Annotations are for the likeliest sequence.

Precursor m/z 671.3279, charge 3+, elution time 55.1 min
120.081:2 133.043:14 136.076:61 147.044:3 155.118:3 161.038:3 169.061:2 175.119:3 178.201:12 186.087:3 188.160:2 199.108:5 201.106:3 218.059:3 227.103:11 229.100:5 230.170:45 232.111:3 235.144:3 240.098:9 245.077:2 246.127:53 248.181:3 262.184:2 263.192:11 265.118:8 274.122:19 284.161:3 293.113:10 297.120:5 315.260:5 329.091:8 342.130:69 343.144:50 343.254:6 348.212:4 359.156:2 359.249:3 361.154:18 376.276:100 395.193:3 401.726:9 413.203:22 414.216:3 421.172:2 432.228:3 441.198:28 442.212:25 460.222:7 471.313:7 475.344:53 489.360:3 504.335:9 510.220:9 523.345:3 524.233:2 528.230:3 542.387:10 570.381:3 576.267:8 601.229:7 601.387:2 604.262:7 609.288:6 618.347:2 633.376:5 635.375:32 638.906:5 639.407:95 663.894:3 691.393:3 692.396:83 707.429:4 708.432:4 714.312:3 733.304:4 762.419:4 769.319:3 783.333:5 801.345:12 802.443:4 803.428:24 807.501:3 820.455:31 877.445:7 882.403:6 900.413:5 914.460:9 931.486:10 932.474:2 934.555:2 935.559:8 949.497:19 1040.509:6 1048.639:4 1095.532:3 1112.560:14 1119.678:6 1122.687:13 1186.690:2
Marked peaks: 133.04 [a1]; 136.08 [imm. Y]; 186.09 [QG internal]; 199.11 [PE-CO internal]; 218.06 [GC[+57.0215] internal]; 227.10 [PE internal]; 230.17 [whole tag]; 245.08 [ED internal]; 246.13 [a2]; 265.12 [YE-CO internal]; 274.12 [b2]; 284.16 [SVP internal]; 293.11 [YE internal]; 342.13 [PED internal]; 343.14 [b3-H2O]; 359.25 [y1-NH3]; 361.15 [b3]; 376.28 [y1]; 413.20 [SVPE internal]; 421.17 [YEQ internal]; 432.23 [a4]; 441.20 [VPED internal]; 442.21 [b4-H2O]; 460.22 [b4]; 475.34 [y2]; 604.26 [PEDVY internal]; 618.35 [y3-NH3]; 635.38 [y3]; 692.40 [y4]; 733.30 [PEDVYE internal]; 783.33 [b7-H2O]; 801.35 [b7]; 803.43 [y5-NH3]; 820.46 [y5]; 882.40 [b8-H2O]; 900.41 [b8]; 931.49 [y6-H2O]; 932.47 [y6-NH3]; 949.50 [y6]; 1095.53 [y7-NH3]; 1112.56 [y7]
Matches:
#1 C[+57.0215]ISVPEDVYEQGC[+57.0215]VK[+229.1629] [near certain, 99%]
PTMs: carbamidomethylation on C1, carbamidomethylation on C13 and a TMT 6/10/11-plex tag on K15; Calculated mass: 2010.9594 Da; Backbone bonds with an ion: 11 of 14; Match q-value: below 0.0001; Measured neutral mass: 2010.962 Da

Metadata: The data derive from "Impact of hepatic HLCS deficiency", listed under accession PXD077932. The sample was obtained from Mus musculus. Experimental condition: run type: fraction series; material: liver; genotype: Hlcs floxed; time: 24 h fasted; tmt mix: eGFP-injected control and iCre-injected Hlcs liver knockout; fraction: 24. The enzyme used for digestion was trypsin. Mass spectrometer Orbitrap Fusion Lumos, fragmentation HCD.